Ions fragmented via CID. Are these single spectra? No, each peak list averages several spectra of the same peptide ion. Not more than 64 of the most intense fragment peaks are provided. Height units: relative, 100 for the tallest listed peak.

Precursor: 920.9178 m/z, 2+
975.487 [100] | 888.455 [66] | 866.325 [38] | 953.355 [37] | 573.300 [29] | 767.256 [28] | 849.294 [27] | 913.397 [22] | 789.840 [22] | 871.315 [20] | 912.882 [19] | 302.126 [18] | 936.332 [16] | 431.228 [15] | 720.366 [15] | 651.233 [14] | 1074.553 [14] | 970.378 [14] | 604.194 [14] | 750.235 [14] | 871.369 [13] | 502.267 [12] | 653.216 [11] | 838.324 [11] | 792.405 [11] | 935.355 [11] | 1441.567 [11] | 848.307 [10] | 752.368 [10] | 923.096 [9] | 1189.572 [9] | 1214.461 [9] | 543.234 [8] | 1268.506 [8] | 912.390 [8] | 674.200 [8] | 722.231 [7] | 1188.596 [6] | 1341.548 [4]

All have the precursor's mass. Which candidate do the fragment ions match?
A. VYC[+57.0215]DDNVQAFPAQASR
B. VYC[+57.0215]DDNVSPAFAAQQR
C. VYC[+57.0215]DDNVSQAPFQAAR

Best fit: B

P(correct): 99%
Peak assignments: 975.487 y9, 888.455 y8, 866.325 b7, 953.355 b8, 573.300 y5, 767.256 b6, 849.294 b7-NH3, 789.840 y14++, 936.332 b8-NH3, 431.228 y3, 720.366 y6, 1074.553 y10, 750.235 b6-NH3, 871.369 y15++, 502.267 y4, 653.216 b5, 838.324 a7, 935.355 b8-H2O, 848.307 b7-H2O, 1268.506 b11, 912.390 p-NH3++, 1188.596 y11